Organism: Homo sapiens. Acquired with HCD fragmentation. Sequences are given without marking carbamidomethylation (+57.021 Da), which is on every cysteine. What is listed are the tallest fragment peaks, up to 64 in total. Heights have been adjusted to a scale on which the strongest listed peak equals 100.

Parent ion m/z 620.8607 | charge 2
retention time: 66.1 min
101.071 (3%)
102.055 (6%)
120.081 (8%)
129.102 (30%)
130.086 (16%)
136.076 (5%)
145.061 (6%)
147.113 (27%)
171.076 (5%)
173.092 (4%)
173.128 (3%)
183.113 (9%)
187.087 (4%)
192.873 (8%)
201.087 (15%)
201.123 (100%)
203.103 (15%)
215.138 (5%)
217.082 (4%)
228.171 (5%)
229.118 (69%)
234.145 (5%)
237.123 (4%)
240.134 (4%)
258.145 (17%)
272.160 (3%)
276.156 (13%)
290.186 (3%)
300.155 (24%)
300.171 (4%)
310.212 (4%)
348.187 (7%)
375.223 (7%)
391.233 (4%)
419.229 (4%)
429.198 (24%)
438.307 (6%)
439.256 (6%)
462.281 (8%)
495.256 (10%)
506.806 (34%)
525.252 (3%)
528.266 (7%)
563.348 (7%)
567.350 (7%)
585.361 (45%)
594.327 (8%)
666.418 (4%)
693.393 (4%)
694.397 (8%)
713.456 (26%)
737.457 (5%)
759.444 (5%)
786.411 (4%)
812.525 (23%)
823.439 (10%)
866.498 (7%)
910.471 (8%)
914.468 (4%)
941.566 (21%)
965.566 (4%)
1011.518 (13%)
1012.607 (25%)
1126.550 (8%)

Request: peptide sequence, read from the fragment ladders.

Precursor m/z 620.8607 at 2+ works out to 1239.707 Da neutral mass.

y ions in order from the C-terminus, measured from water plus a proton (19.018):
y1 147.113: +128.095 = K
y2 276.156: +129.043 = E
y3 375.223: +99.067 = V
y5 585.361: +210.138 = possibly L/I + P (order not shown)
y6 713.456: +128.095 = K
y7 812.525: +99.069 = V
y8 941.566: +129.041 = E
y9 1012.607: +71.041 = A
From the last y ion to the whole peptide (MH+): 228.11 = possibly D + L/I, or E + V, or M + P (order not shown)

Reading the b ions from the N-terminus, with a proton (1.007) as the start:
b2 229.118: +228.111 = possibly D + L/I, or E + V, or M + P (order not shown)
b3 300.155: +71.037 = A
b4 429.198: +129.043 = E
b5 528.266: +99.068 = V
b(n) 866.498: +338.232 = a gap (residues unknown)
b(n) 965.566: +99.068 = V
Spacing between the final b ion and MH+ minus water: 257.14 = possibly E + K, or R + T (order not shown)

Reading, N- to C-terminus: (228.111 Da)AEVK(210.138 Da)VEK (unresolved stretches are given as masses).

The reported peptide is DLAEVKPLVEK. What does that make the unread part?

The gap of 228.111 is DL, calculated 228.111.
The gap of 210.138 is PL, calculated 210.137.
The whole peptide comes to 1239.707 Da, against 1239.707 measured.

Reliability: 99%
Peak labels:
imm E	102.055
y_1-H2O	129.102
y_1-NH3	130.086
y_1	147.113
int AE-CO	173.092
int AE	201.087
a_2	201.123
int VK	228.171
b_2	229.118
y_2-H2O	258.145
a_3	272.160
y_2	276.156
b_3	300.155
int PLV	310.212
y_3	375.223
b_4	429.198
int VKPL	438.307
int PLVE	439.256
y_8-H2O++	462.281
y_9++	506.806
b_5	528.266
y_10++	563.348
y_5-H2O	567.350
y_5	585.361
y_6	713.456
y_7	812.525
b_8	866.498
y_8	941.566
b_9	965.566
y_9	1012.607
Probable second peptide in the scan: LDTSEVVFNSK (2+, m/z 619.82): y_2 234.145, y_3 348.187, y_4 495.256, y_5 594.327, y_6 693.393